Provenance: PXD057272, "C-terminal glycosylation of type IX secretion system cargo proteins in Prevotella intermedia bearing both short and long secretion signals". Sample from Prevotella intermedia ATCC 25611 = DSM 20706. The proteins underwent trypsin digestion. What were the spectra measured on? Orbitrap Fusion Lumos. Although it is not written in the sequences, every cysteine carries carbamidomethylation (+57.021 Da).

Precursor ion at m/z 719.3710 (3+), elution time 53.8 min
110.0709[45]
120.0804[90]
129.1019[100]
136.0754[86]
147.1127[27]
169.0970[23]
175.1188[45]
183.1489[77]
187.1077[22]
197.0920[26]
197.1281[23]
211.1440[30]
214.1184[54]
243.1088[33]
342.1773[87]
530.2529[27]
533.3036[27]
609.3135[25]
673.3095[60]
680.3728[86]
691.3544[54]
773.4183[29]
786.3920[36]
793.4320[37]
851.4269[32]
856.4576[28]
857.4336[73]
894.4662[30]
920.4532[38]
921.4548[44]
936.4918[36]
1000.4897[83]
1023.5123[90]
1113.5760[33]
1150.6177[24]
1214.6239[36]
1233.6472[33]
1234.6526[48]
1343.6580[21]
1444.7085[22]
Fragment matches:
* 175.1188 = y1+ +R
* 530.2529 = y4+ +M(ox)AH
* 673.3095 = y5+ +E(me)
* 786.3920 = y6+ +I
* 857.4336 = y7+ +A
* 1000.4897 = y8+ +E(me)
* 1113.5760 = y9+ +L
* 1214.6239 = y10+ +T
* 1343.6580 = y11+ +E
* 1444.7085 = y12+ +T
* 851.4269 = y15++ +GSL
* 214.1184 = b2+ +VN
* 342.1773 = b3+ +Q
* 609.3135 = y5-CH4SO+
* 793.4320 = y7-CH4SO+
* 936.4918 = y8-CH4SO+
* 1150.6177 = y10-CH4SO+
* 197.0920 = b2-NH3+
* 110.0709 = immonium H
Ranking:
1. VNQIGSLTETLE(me)AIE(me)M(ox)AHR (80%)
2. VNQIGSLTETLE(me)AIE(me)MAH(ox)R (5%)
The peaks do not settle the modification site.
From protein: Enolase (eno, A0A2A6EF08)